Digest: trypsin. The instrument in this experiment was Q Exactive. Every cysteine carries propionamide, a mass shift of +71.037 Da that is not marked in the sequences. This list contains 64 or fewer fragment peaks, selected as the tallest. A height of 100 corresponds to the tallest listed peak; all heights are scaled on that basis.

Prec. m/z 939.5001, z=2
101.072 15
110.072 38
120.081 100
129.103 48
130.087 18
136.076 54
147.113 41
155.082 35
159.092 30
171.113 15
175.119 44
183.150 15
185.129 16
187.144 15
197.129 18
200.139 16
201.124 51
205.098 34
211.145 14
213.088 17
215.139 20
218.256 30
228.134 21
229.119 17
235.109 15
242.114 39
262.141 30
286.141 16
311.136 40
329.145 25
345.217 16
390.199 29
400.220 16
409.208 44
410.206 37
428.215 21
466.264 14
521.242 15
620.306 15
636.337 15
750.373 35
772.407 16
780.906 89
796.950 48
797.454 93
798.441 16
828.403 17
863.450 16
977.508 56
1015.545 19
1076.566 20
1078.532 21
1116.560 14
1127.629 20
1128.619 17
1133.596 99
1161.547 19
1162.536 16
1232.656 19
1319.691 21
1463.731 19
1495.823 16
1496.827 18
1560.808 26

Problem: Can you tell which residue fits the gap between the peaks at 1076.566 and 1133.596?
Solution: Measured gap 57.030 versus residue mass 57.021: a match to glycine (G).

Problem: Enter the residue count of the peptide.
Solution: The peptide is 18 residues long.

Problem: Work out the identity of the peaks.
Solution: 147.113 = y1; 262.141 = y2; 409.208 = y3; 636.337 = y5; 750.373 = y6; 863.450 = y7; 977.508 = y8; 1076.566 = y9; 1133.596 = y10; 1232.656 = y11; 1319.691 = y12; 1463.731 = y14; 1560.808 = y15; 780.906 = y15^2+; 205.098 = b2; 1128.619 = b12; 129.103 = y1-H2O; 130.087 = y1-NH3; 1116.560 = y10-NH3; 242.114 = int. PGS; 329.145 = int. PGSS; 428.215 = int. PGSSV; 120.081 = immonium F

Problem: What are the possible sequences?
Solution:
* FGLPGSSVGVNINNLFDK, 0.90

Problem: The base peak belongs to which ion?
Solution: Assignment for m/z 120.081: immonium F, i.e. the immonium ion of phenylalanine.

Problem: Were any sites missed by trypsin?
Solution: No site was missed.

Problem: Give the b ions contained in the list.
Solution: b2 and b12.

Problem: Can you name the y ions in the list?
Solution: y1, y2, y3, y5, y6, y7, y8, y9, y10, y11, y12, y14 and y15.